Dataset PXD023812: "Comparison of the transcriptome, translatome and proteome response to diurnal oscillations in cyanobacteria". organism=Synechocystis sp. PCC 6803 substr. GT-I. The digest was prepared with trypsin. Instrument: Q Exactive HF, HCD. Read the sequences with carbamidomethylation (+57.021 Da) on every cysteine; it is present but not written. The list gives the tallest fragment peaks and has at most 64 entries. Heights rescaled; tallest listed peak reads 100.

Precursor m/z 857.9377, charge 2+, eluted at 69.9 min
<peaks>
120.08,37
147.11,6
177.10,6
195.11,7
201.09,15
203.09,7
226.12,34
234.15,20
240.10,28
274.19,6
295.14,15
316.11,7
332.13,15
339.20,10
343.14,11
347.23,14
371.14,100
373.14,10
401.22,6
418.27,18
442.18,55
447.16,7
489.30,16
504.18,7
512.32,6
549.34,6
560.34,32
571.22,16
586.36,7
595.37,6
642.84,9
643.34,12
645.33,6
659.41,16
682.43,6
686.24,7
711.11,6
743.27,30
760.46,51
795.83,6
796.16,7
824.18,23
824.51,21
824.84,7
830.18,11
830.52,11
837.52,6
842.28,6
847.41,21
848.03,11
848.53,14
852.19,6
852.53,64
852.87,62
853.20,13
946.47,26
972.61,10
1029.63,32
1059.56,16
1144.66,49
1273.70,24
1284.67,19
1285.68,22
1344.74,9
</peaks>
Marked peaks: y1 147.11; y2 234.15; y3 347.23; y4 418.27; y5 489.30; y6 560.34; y7 659.41; y8 760.46; y10 972.61; y11 1029.63; y12 1144.66; y13 1273.70; y14 1344.74; b2 240.10; b3 371.14; b4 442.18; b5 571.22; b6 686.24; b7 743.27; a3 343.14; int AE 201.09; int MA 203.09; int AED 316.11; int MAE 332.13; int AEDG 373.14; int MAED 447.16
Suggested sequence: (-17.03)-QQMAEDGLVTVAAALSK
Assignment confidence: 0.99
Modified residues: cyclisation to pyroglutamate on the N-terminus
Elemental formula: C73H123N19O26S
Calculated mass: 1713.8607 Da
Mass error: +0.1 ppm
Share of listed intensity explained: 52%
From protein: Ribonuclease J (rnj, P54123)
Position in protein: 461-477
Organism: Synechocystis sp.
Measured neutral mass: 1713.861 Da